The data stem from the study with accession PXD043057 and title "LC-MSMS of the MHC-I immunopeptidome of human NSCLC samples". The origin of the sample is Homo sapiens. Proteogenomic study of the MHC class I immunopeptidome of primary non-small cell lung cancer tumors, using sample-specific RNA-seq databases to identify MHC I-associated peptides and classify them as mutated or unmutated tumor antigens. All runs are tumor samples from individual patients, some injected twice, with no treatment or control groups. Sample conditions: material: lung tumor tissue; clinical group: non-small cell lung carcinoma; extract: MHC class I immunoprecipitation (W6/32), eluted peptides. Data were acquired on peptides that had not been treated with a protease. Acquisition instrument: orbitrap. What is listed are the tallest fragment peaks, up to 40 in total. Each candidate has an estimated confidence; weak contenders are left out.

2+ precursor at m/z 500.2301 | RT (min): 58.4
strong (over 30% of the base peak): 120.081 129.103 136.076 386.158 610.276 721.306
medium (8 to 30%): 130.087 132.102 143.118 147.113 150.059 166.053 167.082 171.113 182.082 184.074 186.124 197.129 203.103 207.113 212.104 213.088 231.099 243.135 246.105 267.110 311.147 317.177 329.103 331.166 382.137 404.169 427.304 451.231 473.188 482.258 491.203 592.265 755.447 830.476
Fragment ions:
y1+ +L	132.10
b2+ +HE	267.11
b3+ +H	404.17
b4+ +S	491.20
b4++	246.11
y2-H2O+	243.14
b3-H2O+	386.16
b4-H2O+	473.19
b6-H2O+	721.31
imm. F	120.08
Suggested sequence: HEHSFTEL
Conf.: highly likely
Mods: none; Theoretical neutral mass: 998.4458 Da; Mass error: -0.1 ppm; Matched intensity: 34%; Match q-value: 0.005; Organism: Homo sapiens; Neutral mass: 998.446 Da; Residues whose order the peaks leave open: H1-E2, F5-E7